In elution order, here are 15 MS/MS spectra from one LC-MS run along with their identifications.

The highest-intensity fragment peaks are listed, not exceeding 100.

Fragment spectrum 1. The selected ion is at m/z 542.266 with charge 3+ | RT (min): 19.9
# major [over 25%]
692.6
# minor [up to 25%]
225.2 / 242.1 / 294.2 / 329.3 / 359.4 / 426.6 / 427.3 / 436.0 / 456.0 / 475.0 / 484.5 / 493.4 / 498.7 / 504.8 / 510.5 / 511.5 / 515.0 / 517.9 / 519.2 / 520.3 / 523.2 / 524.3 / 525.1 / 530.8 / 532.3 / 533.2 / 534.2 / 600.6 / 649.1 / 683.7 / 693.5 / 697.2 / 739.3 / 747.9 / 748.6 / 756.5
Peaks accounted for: 225.2 b2-NH3 | 242.1 b2 | 329.3 b3 | 359.4 y3 | 475.0 y8^2 | 649.1 y11^2 | 683.7 y12-H2O^2 | 692.6 y12^2
First choice: IQSPNHPSNYQPSR
Est. probability: 0.90
Alternatives: none found

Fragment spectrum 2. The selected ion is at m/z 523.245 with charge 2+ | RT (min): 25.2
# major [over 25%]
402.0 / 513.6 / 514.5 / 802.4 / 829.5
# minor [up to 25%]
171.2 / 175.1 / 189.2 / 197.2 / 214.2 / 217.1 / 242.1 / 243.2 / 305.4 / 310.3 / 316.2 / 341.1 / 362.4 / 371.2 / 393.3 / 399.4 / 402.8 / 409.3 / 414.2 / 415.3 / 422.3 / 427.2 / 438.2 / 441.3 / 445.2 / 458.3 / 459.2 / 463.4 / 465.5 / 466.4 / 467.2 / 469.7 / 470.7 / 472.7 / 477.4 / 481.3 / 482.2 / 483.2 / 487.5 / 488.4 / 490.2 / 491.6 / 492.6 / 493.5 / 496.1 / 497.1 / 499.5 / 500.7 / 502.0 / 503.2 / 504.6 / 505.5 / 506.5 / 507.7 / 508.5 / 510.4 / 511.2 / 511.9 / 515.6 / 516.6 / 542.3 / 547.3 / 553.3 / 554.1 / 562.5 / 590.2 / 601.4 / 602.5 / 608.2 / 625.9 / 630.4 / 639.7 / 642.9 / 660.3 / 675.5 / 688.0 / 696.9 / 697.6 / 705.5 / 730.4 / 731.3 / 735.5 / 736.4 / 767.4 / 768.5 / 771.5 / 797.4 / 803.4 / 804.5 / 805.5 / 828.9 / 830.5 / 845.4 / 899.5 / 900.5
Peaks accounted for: 189.2 a2 | 217.1 b2 | 310.3 y2 | 316.2 b3 | 415.3 y6^2 | 438.2 y3 | 445.2 b4 | 601.4 y4 | 602.5 y4 iso1 | 730.4 y5 | 731.3 y5 iso1 | 736.4 b6 | 829.5 y6 | 830.5 y6 iso1 | 899.5 b7 | 900.5 b7 iso1
First choice: SEVEYQYK
Est. probability: 0.99
Alternatives: none found

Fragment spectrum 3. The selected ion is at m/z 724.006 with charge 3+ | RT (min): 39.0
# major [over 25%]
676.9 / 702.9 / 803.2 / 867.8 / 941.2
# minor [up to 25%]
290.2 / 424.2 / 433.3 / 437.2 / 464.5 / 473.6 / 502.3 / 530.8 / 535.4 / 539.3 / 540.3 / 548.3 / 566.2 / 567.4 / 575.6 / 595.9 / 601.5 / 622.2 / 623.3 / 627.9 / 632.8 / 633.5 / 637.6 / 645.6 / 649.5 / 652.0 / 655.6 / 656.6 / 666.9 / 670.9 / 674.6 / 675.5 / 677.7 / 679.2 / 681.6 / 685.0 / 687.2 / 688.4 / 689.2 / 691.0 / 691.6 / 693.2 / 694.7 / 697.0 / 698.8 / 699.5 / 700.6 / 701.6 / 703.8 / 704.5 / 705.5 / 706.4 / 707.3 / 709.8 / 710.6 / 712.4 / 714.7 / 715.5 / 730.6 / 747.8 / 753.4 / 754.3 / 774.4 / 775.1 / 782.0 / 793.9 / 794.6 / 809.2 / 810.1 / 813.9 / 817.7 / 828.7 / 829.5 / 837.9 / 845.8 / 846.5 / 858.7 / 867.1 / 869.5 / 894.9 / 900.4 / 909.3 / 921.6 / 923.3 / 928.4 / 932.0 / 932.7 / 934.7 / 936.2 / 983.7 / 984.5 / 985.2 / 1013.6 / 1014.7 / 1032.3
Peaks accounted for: 566.2 b5 | 567.4 b5 iso1 | 670.9 y18-H2O^3 | 676.9 y18^3 | 700.6 y19^3 | 704.5 y6 | 774.4 y14^2 | 803.2 y15^2 | 867.8 y16^2 | 941.2 y17^2 | 1014.7 y18^2
First choice: AAM(ox)M(ox)EGSGTLEDQLEATKQK
Est. probability: 0.99
Alternatives: none found

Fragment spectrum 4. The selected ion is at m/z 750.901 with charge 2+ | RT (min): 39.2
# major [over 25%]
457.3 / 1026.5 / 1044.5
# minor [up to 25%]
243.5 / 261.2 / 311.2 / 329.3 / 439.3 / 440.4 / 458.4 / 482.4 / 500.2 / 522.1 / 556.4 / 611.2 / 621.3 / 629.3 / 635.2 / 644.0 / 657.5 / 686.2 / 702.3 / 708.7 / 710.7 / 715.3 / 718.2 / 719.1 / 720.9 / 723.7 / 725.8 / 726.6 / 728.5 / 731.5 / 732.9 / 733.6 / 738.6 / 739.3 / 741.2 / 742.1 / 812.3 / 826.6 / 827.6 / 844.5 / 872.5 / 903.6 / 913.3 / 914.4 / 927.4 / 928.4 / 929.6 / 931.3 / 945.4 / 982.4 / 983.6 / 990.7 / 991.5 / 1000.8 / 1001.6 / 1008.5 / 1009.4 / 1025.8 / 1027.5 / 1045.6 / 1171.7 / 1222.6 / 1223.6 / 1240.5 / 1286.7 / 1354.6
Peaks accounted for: 261.2 y2 | 439.3 y4-H2O | 457.3 y4 | 458.4 y4 iso1 | 556.4 y5 | 629.3 b6 | 657.5 y6 | 742.1 precursor-H2O^2 | 872.5 y8 | 1001.6 y9 | 1026.5 b10-H2O | 1044.5 b10 | 1045.6 b10 iso1 | 1171.7 y11 | 1240.5 b12
First choice: ITDGLENTTVPVNK
Est. probability: 0.99
Alternatives: none found

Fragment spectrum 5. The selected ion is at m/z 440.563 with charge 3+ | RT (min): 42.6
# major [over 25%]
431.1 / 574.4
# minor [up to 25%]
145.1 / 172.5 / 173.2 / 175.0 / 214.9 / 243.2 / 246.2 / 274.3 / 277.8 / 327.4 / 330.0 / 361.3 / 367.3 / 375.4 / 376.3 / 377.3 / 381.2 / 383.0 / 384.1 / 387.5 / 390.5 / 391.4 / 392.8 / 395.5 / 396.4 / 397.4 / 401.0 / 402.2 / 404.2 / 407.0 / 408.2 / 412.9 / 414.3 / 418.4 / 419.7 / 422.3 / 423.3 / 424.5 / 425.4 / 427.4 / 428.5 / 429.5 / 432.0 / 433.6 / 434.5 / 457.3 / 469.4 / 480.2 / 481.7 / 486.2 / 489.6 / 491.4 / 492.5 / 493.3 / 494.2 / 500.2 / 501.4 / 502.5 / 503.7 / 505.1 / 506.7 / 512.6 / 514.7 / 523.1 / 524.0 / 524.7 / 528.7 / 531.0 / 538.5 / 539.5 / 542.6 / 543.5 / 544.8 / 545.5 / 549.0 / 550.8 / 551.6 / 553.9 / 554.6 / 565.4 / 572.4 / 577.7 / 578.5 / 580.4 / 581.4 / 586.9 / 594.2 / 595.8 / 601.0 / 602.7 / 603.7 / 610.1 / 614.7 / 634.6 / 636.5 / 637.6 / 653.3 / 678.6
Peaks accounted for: 145.1 a2 | 377.3 y11-H2O^3 | 402.2 y4 | 565.4 y11-H2O^2 | 574.4 y11^2
First choice: TASFLFGGHGPTK
Est. probability: 0.99
Alternatives: none found

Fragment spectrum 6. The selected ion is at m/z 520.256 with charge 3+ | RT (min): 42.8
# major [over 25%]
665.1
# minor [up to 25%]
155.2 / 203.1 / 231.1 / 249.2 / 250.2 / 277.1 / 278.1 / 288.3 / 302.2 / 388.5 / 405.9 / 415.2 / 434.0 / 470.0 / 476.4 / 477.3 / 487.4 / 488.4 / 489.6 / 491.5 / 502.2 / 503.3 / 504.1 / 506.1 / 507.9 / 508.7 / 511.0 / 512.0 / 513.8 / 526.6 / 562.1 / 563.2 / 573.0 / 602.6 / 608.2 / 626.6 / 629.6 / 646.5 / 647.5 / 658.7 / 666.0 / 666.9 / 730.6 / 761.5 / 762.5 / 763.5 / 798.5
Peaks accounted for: 203.1 a2 | 231.1 b2 | 491.5 y8^2 | 573.0 y9^2 | 629.6 y10^2 | 665.1 y11^2 | 730.6 y12^2
First choice: VMALYDYSEKSPR
Est. probability: 0.95
Alternatives: none found

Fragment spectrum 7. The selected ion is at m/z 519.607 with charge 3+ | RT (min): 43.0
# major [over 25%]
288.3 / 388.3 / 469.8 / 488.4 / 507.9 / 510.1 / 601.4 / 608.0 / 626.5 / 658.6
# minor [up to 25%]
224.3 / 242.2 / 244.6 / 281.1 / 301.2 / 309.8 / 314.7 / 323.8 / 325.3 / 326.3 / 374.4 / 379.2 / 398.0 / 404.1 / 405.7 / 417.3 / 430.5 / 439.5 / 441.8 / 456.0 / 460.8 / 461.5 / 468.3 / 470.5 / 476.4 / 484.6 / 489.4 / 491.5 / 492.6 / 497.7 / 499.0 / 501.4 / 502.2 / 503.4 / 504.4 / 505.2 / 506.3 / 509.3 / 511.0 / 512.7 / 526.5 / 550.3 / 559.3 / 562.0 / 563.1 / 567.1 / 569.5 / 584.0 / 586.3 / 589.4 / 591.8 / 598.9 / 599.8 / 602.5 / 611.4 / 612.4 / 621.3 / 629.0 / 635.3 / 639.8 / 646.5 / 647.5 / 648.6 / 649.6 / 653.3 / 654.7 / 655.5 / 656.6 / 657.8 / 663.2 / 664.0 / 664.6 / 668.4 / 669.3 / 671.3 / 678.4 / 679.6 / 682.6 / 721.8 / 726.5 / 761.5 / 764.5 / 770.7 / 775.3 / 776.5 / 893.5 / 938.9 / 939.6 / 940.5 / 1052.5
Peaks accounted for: 224.3 b2-H2O | 242.2 b2 | 288.3 y2 | 323.8 b6-H2O^2 | 326.3 b3-NH3 | 388.3 b7-H2O^2 | 405.7 y10^3 | 417.3 y3 | 469.8 b8-H2O^2 | 488.4 y4 | 489.4 y4 iso1 | 526.5 b9-H2O^2 | 559.3 y9^2 | 562.0 b10-H2O^2 | 601.4 y5 | 602.5 y5 iso1 | 608.0 y10^2 | 626.5 b11-H2O^2 | 646.5 b6-H2O | 647.5 b6-H2O iso1 | 658.6 y11^2 | 764.5 y6 | 893.5 y7
First choice: QLTPSHEYIAELR
Est. probability: 0.99
Alternatives: none found

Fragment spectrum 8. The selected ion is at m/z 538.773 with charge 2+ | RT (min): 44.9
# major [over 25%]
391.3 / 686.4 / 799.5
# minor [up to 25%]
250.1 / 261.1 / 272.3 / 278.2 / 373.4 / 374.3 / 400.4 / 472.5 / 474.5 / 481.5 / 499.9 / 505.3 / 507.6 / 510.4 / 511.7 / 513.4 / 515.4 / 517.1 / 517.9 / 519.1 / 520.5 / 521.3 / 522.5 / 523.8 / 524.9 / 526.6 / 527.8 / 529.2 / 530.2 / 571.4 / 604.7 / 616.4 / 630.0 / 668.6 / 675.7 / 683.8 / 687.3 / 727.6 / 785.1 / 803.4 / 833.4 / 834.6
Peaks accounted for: 250.1 a2 | 278.2 b2 | 391.3 b3 | 400.4 y7^2 | 686.4 y6 | 687.3 y6 iso1 | 799.5 y7
First choice: NYIPDELGR
Est. probability: 0.98
Alternatives: none found

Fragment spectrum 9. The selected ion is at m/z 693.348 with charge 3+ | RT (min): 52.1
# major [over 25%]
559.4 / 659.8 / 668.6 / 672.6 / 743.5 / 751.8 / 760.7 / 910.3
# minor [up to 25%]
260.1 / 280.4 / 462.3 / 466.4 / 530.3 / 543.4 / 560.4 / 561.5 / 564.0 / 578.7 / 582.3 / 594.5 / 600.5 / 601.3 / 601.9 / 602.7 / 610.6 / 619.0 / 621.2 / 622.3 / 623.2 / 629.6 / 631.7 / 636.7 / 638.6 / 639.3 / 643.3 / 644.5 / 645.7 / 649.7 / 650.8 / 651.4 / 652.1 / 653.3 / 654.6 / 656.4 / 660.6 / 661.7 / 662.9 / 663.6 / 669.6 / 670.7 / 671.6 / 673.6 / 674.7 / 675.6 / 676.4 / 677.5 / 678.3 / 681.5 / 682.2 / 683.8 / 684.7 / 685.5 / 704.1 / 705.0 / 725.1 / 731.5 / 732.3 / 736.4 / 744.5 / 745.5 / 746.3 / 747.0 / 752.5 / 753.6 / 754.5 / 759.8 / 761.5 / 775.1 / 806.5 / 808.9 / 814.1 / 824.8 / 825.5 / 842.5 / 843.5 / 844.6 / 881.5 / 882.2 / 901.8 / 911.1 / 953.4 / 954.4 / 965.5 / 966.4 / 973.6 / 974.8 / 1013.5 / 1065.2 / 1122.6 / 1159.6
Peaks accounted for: 260.1 b2 | 462.3 y4 | 530.3 b5 | 559.4 y5 | 560.4 y5 iso1 | 619.0 b12^2 | 662.9 y13^2 | 668.6 b13^2 | 672.6 y6 | 673.6 y6 iso1 | 731.5 y14^2 | 743.5 y7 | 744.5 y7 iso1 | 754.5 b7 | 760.7 b15^2 | 775.1 y15^2 | 910.3 y18^2 | 966.4 b9 | 1122.6 b11
First choice: MQGNVSHPDVGNVALPGVMR
Est. probability: 0.99
Alternatives: none found

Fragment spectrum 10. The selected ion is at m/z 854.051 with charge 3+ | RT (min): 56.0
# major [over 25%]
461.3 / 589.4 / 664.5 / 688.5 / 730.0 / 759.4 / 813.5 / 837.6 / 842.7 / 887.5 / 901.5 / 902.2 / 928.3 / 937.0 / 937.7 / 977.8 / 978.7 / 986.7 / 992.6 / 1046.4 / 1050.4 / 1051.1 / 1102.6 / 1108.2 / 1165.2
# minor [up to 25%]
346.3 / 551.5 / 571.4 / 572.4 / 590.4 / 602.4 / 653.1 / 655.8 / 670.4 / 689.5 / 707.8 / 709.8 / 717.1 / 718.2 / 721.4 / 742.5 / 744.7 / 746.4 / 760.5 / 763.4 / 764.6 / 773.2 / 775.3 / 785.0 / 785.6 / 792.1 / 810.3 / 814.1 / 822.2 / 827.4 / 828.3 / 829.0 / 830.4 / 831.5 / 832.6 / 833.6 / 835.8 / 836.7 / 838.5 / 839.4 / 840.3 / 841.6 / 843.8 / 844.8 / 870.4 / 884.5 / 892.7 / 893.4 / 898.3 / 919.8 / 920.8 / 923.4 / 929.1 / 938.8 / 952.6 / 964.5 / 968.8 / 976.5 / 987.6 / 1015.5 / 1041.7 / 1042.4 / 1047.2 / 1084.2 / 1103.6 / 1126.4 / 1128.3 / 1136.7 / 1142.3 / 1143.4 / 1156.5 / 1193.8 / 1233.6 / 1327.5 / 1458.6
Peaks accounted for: 346.3 y4 | 461.3 y5 | 571.4 y6-H2O | 589.4 y6 | 590.4 y6 iso1 | 653.1 y13^2 | 664.5 b12^2 | 670.4 y7-H2O | 688.5 y7 | 689.5 y7 iso1 | 709.8 y14^2 | 730.0 b13^2 | 742.5 y8-NH3 | 759.4 y8 | 760.5 y8 iso1 | 837.6 b15^2 | 887.5 y9 | 901.5 b16^2 | 937.0 b17^2 | 986.7 b18^2 | 1015.5 y10 | 1041.7 b19-H2O^2 | 1102.6 y11 | 1103.6 y11 iso1 | 1108.2 b20^2 | 1136.7 b21^2 | 1165.2 b22^2 | 1193.8 b23^2 | 1233.6 y12
First choice: YGNAAHNDLWNAMSQQAVQDGGGR
Est. probability: 0.99
Alternatives: none found

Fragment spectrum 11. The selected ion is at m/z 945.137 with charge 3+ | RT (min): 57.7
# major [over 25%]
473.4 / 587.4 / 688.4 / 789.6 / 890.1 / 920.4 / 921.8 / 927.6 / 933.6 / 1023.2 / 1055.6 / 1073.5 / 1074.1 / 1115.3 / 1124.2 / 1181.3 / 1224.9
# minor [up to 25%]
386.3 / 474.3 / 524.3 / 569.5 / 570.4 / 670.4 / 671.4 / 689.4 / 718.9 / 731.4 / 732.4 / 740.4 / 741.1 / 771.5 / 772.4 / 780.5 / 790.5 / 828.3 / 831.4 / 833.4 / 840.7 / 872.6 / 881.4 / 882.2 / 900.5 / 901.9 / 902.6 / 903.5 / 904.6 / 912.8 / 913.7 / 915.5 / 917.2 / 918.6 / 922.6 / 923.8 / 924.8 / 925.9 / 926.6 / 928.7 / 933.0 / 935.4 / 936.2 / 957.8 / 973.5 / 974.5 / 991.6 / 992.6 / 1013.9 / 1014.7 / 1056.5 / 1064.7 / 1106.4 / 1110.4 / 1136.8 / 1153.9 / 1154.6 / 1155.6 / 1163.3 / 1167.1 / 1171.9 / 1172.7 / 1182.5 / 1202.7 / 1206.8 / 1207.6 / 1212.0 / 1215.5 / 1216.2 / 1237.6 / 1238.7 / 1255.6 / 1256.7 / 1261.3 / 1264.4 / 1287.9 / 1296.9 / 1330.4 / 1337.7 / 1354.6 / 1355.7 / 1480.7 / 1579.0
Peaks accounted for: 386.3 y3 | 473.4 y4 | 474.3 y4 iso1 | 570.4 y5-NH3 or a6 | 587.4 y5 | 670.4 y6-H2O | 671.4 y6-NH3 | 688.4 y6 | 689.4 y6 iso1 | 731.4 b14-H2O^2 | 740.4 b14^2 or y20-H2O^3 | 771.5 y7-H2O | 772.4 y7-NH3 | 789.6 y7 | 790.5 y7 iso1 | 828.3 b8 | 840.7 b16^2 | 890.1 y16^2 | 903.5 y8-NH3 | 904.6 y8-NH3 iso1 | 920.4 y8 | 921.8 b17^2 | 957.8 b18^2 | 973.5 y9-H2O | 991.6 y9 | 992.6 y9 iso1 | 1023.2 b19^2 | 1055.6 b10 | 1056.5 b10 iso1 | 1064.7 b20-H2O^2 | 1073.5 b20^2 | 1115.3 b21-H2O^2 | 1124.2 b21^2 | 1154.6 y10 | 1155.6 y10 iso1 | 1181.3 b22^2 | 1224.9 b23^2 | 1237.6 y11-H2O | 1238.7 a12 or y11-NH3 | 1255.6 y11 | 1256.7 y11 iso1 | 1261.3 y23^2 | 1287.9 y24-H2O^2 | 1296.9 y24^2 | 1330.4 b25^2 | 1337.7 y12-NH3 | 1354.6 y12 | 1355.7 y12 iso1 | 1579.0 b15
First choice: IQAVDADDKVPNNVVTYAMTTNSPNR
Est. probability: 0.90
Alternatives: none found

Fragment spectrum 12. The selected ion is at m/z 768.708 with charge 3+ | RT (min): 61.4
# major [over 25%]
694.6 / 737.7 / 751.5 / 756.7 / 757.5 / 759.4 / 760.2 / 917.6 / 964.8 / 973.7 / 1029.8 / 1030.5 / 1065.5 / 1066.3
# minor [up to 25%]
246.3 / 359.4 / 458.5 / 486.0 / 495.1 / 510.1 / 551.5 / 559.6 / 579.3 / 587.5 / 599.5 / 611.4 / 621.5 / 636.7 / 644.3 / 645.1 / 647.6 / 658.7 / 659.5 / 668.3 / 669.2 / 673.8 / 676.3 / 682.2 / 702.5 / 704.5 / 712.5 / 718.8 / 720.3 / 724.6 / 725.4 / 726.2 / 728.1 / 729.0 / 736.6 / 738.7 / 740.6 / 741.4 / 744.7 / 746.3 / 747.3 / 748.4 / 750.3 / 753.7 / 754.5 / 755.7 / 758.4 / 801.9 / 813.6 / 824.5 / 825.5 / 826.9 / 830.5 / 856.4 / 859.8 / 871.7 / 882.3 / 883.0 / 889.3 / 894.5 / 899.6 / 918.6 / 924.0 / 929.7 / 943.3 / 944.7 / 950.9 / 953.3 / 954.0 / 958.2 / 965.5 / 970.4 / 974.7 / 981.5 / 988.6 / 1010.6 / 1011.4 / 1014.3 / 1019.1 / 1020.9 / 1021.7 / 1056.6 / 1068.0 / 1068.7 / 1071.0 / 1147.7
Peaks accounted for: 246.3 y2 | 359.4 y3 | 458.5 y4 | 486.0 y9-H2O^2 | 587.5 y5 | 599.5 b5 | 694.6 b12^2 | 702.5 y6 | 801.9 b14^2 | 813.6 b7 | 830.5 y7 | 859.8 b15^2 | 917.6 y8 | 918.6 y8 iso1 | 924.0 b16^2 | 964.8 b17-H2O^2 | 973.7 b17^2 | 988.6 y9 | 1056.6 b9 | 1065.5 b19^2
First choice: DNQIKTLQDEMASQDEVIAR
Est. probability: 0.99
Alternatives: none found

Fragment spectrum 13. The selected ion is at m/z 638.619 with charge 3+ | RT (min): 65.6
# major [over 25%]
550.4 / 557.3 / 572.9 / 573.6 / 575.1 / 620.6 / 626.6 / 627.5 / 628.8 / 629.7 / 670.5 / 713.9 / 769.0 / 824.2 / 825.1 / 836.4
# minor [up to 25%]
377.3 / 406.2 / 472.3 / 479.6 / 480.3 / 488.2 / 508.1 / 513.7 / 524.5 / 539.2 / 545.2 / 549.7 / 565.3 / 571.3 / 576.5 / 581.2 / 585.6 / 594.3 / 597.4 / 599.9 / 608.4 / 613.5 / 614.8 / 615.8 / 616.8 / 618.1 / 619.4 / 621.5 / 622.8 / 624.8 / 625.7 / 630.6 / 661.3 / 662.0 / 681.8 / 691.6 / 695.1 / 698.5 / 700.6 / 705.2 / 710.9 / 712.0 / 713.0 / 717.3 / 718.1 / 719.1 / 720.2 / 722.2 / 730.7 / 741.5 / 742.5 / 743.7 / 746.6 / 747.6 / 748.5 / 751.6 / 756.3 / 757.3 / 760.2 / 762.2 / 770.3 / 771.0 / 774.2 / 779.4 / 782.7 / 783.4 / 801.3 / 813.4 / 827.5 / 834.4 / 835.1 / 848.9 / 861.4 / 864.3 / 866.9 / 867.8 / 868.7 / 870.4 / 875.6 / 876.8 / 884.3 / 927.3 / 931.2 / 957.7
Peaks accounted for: 480.3 y4 | 488.2 b5 | 557.3 y9^2 | 575.1 b6 | 670.5 y11^2 | 698.5 y6 | 713.9 y12^2 | 718.1 b13^2 | 801.3 b8 | 813.4 y7 | 836.4 y15^2
First choice: LESSASPEWNDAFMMAK
Est. probability: 0.99
Alternatives: none found

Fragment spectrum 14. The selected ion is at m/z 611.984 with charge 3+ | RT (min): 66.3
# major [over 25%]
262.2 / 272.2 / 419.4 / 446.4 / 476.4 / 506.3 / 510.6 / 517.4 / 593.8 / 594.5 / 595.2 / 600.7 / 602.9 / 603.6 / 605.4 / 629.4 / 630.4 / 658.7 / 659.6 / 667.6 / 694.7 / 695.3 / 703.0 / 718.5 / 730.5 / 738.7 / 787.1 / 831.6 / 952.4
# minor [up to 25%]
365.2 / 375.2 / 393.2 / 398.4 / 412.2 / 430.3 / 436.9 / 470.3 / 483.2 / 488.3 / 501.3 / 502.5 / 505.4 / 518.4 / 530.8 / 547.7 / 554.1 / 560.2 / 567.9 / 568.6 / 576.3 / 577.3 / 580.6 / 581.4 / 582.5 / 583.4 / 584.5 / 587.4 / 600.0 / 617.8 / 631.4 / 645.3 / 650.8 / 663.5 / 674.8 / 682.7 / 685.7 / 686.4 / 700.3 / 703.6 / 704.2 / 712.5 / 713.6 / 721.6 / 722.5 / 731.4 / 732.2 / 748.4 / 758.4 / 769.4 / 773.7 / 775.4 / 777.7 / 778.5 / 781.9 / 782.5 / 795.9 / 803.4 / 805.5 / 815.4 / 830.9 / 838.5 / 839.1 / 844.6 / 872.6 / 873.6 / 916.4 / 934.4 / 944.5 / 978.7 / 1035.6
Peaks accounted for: 262.2 y2 | 272.2 b3 | 375.2 y3 | 430.3 b5 | 446.4 y4 | 501.3 b6 | 502.5 b6 iso1 | 510.6 y9^2 | 517.4 y5 | 518.4 y5 iso1 | 567.9 y10^2 | 593.8 b12-H2O^2 | 602.9 b12^2 | 603.6 y11^2 | 629.4 b7 | 630.4 y6 | 631.4 y6 iso1 | 659.6 b13^2 | 667.6 y12^2 | 695.3 b14^2 | 700.3 b8 | 703.0 y13^2 | 730.5 b15^2 | 738.7 y14^2 | 758.4 y7 | 781.9 y15^2 | 787.1 b16^2 | 815.4 b9 | 838.5 y16^2 | 844.6 b17^2 | 872.6 y8 | 873.6 y8 iso1
First choice: ASLSAAQADFNQLAALDK
Est. probability: 0.99
Alternatives: none found

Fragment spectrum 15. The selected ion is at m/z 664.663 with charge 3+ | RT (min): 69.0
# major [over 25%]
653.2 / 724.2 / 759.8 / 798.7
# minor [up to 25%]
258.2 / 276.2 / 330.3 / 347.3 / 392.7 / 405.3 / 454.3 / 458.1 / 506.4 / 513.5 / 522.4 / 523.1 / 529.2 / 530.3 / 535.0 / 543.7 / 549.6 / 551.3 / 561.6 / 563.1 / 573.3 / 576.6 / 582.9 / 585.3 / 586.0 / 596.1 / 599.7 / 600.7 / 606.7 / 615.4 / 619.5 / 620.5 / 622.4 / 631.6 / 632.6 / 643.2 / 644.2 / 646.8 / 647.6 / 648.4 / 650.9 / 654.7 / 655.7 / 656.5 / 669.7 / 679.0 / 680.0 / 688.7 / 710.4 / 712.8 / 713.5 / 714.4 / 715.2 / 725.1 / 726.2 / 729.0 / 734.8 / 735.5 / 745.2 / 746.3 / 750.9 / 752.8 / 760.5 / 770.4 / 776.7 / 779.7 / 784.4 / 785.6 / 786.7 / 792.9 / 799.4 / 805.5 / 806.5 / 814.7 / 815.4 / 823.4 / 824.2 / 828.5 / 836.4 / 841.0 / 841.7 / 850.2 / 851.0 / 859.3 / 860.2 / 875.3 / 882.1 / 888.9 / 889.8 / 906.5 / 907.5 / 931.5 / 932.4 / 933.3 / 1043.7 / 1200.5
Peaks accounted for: 276.2 y2 or b2 | 405.3 y3 | 506.4 y4 | 522.4 y8^2 | 529.2 b5-NH3 | 530.3 b5-NH3 iso1 | 596.1 y9^2 | 619.5 y5 | 620.5 y5 iso1 | 631.6 y10^2 | 688.7 y11^2 | 724.2 y12^2 | 759.8 y13^2 | 805.5 y6 | 806.5 y6 iso1 | 850.2 b15-H2O^2 or y15-H2O^2 | 859.3 y15^2 or b15^2 | 906.5 y7 | 907.5 y7 iso1 | 1043.7 y8
First choice: QFAQAANAFHTWLTETR
Est. probability: 0.99
Alternatives: none found

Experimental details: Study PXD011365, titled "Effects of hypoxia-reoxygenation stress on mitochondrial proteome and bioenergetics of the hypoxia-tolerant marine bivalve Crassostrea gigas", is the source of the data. The sample comes from Magallana gigas. Sample conditions: material: gill mitochondria. Digestion of the proteins employed trypsin. Acquired with CID fragmentation. Fragment masses are of low resolution, good to about 0.5 m/z.